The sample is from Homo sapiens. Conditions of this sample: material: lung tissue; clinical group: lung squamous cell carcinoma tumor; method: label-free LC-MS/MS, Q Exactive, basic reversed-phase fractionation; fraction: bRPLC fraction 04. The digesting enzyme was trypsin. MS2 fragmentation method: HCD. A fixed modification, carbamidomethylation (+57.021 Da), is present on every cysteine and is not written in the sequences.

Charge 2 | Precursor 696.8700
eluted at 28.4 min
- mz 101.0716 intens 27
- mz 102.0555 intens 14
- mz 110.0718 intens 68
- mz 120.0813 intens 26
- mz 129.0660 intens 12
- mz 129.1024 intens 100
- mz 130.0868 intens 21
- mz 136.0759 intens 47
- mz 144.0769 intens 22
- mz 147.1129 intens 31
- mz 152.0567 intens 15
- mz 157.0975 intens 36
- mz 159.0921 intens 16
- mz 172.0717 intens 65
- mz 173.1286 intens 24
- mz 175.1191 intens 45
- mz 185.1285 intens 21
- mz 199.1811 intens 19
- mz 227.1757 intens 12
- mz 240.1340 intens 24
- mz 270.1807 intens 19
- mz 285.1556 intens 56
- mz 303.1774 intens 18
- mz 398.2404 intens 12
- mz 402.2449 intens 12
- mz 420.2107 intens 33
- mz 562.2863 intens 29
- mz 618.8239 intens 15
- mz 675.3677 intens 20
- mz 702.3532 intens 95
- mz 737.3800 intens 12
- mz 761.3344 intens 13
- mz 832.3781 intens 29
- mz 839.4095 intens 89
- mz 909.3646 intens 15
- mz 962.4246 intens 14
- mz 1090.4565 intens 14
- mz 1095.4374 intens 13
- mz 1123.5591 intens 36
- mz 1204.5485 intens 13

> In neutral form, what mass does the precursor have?
Result 1391.725 Da; calc: (m/z − 1.00728) × 2.

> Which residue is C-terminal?
Arginine, written R.

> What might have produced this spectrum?
[Carbamyl]-LIGNIHGNEVAGR [very strong, 99%]

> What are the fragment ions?
y1 (175.12); y3 (303.18); y4 (402.24); y7 (702.35); y8 (839.41); y8^2+ (420.21); y11 (1123.56); y11^2+ (562.29); y12^2+ (618.82); b1 (157.10); b2 (270.18); a1 (129.10); internal-AG-CO (101.07); internal-AG (129.07); internal-GN-CO (144.08); internal-GN (172.07); internal-IGN (285.16); internal-IGNI (398.24); E immonium (102.06); H immonium (110.07)

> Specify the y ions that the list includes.
y1, y3, y4, y7, y8, y11 and y12.

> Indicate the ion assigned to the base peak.
m/z 129.1024, ion a1, the first residue (L), charge 1+, minus CO.